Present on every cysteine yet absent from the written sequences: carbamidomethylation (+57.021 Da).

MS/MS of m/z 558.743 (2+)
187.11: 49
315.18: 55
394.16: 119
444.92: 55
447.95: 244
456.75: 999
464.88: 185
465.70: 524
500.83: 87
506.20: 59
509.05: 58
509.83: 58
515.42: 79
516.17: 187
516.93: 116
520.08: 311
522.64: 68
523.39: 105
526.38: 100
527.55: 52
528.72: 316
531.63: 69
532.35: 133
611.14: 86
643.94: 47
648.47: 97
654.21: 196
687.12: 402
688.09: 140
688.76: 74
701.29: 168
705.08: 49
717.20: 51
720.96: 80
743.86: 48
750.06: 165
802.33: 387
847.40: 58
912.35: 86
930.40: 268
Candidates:
#1 SVQTCFCSK: 0.99
Modifications: only the fixed ones | Theoretical neutral mass: 1115.4740 Da | Share of listed intensity explained: 45% | Backbone bonds with an ion: 5 of 8 | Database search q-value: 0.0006 | Organism: Mus musculus
Identified fragments: b2 187.11, b3 315.18, y3 394.16, y7-H2O 2+ 456.75, y7 2+ 465.70, y8-H2O 2+ 506.20, y8 2+ 515.42, y4-H2O 523.39, y5 701.29, y6 802.33, y7-H2O 912.35, y7 930.40

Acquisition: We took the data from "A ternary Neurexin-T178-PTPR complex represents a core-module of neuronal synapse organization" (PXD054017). Species listed for the study: Mus musculus and Rattus norvegicus. The sample: material: brain membrane fraction; treatment: affinity purification with anti-NRX1A; method: Orbitrap Elite, CID top10. Proteins were subjected to digestion with trypsin. Ion dissociation was performed by CID. Low-resolution MS/MS; allow 0.5 m/z on fragment masses.